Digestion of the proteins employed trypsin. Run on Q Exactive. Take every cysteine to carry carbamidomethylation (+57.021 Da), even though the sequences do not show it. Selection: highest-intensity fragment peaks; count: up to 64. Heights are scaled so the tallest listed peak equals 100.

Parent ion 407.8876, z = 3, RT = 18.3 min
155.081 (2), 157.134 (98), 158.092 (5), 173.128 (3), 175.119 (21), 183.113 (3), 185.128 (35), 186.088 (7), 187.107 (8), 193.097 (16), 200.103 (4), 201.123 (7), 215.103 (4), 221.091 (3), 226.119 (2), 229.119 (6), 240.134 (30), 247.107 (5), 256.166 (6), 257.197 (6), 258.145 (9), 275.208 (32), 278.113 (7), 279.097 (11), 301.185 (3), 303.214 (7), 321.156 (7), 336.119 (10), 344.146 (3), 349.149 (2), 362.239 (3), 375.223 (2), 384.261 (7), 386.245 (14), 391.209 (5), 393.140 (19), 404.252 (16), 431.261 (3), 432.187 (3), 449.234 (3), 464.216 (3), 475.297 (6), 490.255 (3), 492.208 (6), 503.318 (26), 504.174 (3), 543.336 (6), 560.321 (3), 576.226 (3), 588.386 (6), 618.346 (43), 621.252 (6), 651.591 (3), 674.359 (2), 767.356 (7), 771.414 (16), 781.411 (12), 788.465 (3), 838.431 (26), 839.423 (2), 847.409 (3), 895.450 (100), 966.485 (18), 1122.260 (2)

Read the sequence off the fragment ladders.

At charge 3+, a precursor m/z of 407.8876 gives a neutral mass of 1220.641 Da.

Stepping through the y ions from the C-terminus, beginning from water plus a proton (19.018):
y2 275.208: +256.190 = maybe K + K
y3 404.252: +129.044 = E
y4 503.318: +99.066 = V
y5 618.346: +115.028 = D
y6 781.411: +163.065 = Y
y7 838.431: +57.020 = G
y8 895.450: +57.019 = G
y9 966.485: +71.035 = A
From: last y ion; to: whole peptide (MH+); difference: 255.16 = maybe R + V; order not shown

b ladder, starting at 1.007 for a proton, read from the N-terminus:
b2 185.128: +184.121 = maybe A + L/I; order not shown
b3 256.166: +71.038 = A

Partial sequence: [gap 184.121]AAGGYDVE[gap 256.190].

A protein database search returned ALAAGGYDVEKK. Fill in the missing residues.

184.121: AL, 184.121 by calculation
256.190: KK, 256.190 by calculation
Total: 1220.640 Da calculated, 1220.641 Da from the precursor.

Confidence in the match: 99%
Ions assigned: 157.134 [a2]; 185.128 [b2]; 186.088 [AGG internal]; 187.107 [DV-CO internal]; 193.097 [GY-CO internal]; 200.103 [AAG internal]; 201.123 [VE-CO internal]; 215.103 [DV internal]; 221.091 [GY internal]; 229.119 [VE internal]; 240.134 [EK-H2O internal]; 256.166 [b3]; 257.197 [y2-H2O]; 258.145 [EK internal]; 275.208 [y2]; 278.113 [GGY internal]; 279.097 [YD internal]; 336.119 [GYD internal]; 344.146 [DVE internal]; 349.149 [AGGY internal]; 386.245 [y3-H2O]; 391.209 [y6(2+)]; 393.140 [GGYD internal]; 404.252 [y3]; 503.318 [y4]; 618.346 [y5]; 781.411 [y6]; 838.431 [y7]; 895.450 [y8]; 966.485 [y9]